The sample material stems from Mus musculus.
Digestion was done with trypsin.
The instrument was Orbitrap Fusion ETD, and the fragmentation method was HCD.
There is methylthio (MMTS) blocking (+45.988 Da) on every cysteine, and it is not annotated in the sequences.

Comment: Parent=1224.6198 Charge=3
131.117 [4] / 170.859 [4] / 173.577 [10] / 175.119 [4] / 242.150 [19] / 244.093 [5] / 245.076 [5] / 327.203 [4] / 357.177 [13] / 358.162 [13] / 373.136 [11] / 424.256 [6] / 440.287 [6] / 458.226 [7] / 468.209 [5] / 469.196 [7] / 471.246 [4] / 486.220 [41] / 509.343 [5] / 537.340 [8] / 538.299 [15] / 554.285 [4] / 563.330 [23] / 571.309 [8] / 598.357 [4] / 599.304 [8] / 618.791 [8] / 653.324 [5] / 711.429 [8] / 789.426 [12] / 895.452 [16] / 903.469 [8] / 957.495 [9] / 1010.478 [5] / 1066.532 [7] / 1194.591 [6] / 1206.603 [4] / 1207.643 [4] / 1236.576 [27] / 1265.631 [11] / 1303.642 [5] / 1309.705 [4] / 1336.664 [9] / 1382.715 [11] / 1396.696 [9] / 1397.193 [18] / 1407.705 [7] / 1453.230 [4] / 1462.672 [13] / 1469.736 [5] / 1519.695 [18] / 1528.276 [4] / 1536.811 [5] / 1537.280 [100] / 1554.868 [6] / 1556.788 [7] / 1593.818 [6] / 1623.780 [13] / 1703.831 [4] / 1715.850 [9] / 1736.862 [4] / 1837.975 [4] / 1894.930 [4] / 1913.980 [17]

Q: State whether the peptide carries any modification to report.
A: No modification to report.

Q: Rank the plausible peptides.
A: IQDEIPALSVSRPQTGLSFLGPEPEDLEDLYSR
Reliability: 0.99
Lower-ranked matches: none

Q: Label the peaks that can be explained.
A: 175.119 y1, 242.150 b2, 244.093 internal-QD, 245.076 internal-DE, 357.177 b3, 358.162 internal-DEI, 373.136 internal-QDE, 458.226 a4, 468.209 b4-H2O, 469.196 b4-NH3, 471.246 internal-LEDL, 486.220 b4, 538.299 y4, 571.309 a5, 599.304 b5, 618.791 y10^2, 653.324 y5, 895.452 y7, 1010.478 y8, 1236.576 y10, 1303.642 y23^2, 1309.705 b12, 1396.696 y25^2, 1397.193 y25^2 13C, 1453.230 y26^2, 1462.672 y12, 1519.695 y13, 1528.276 y28-H2O^2, 1537.280 y28^2, 1593.818 y29^2, 1715.850 y31^2
Another precursor seems to contribute: ILGGVISAISEAAAQYNPEPPPPR (2+, m/z 1224.15): 440.287 b5, 563.330 y5, 789.426 y7, 903.469 y8, 1066.532 y9, 1194.591 y10, 1265.631 y11, 1336.664 y12, 1407.705 y13, 1623.780 y15, 1736.862 y16, 1894.930 y18